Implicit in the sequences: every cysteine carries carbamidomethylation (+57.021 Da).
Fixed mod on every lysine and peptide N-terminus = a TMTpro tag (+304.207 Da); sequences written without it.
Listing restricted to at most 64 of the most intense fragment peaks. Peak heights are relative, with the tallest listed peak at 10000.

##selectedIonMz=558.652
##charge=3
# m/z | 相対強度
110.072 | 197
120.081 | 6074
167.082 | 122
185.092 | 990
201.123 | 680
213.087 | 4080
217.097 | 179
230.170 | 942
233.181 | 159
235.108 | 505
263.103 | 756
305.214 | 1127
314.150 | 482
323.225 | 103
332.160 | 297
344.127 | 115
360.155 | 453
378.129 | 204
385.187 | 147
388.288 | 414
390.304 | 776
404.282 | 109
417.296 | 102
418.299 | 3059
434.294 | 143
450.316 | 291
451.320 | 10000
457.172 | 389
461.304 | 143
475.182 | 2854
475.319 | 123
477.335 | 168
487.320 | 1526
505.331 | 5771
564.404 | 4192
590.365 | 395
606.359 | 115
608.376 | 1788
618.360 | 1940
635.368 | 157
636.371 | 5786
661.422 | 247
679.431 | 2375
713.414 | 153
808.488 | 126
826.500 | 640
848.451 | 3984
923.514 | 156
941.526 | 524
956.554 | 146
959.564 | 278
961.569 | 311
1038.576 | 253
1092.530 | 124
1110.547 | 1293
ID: ISMPDFDLK - confident, 99%
Mods: only the fixed ones
Intensity explained: 91%
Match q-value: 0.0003
Source protein: LOW QUALITY PROTEIN: neuroblast differentiation-associated protein AHNAK-like (LOC103063636, A0A9F5N5L0)
Peak labels:
| m/z | ion |
|---|---|
| 120.081 | Imm-F |
| 185.092 | int(PD-28) |
| 213.087 | int(PD) |
| 235.108 | int(DF-28) |
| 263.103 | int(DF) |
| 305.214 | intact tag |
| 344.127 | int(MPD) |
| 360.155 | int(PDF) |
| 378.129 | int(DFD) |
| 390.304 | a1 |
| 418.299 | b1 |
| 434.294 | y1-17 |
| 451.320 | y1 |
| 475.182 | int(PDFD) |
| 477.335 | a2 |
| 487.320 | b2-18 |
| 505.331 | b2 |
| 564.404 | y2 |
| 608.376 | a3 |
| 618.360 | b3-18 |
| 636.371 | b3 |
| 661.422 | y3-18 |
| 679.431 | y3 |
| 808.488 | y4-18 |
| 826.500 | y4 |
| 848.451 | b5 |
| 923.514 | y5-18 |
| 941.526 | y5 |
| 1038.576 | y6 |
| 1092.530 | b7-18 |
| 1110.547 | b7 |

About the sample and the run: The sample was taken from Python bivittatus. Sample details: material: heart ventricle tissue; mixed: pooled feeding timepoints (TMT multiplex). The digest was prepared with trypsin. What were the spectra measured on? Q Exactive HF-X. Fragment m/z values are singly charged equivalents where a charge could be assigned, and as recorded otherwise.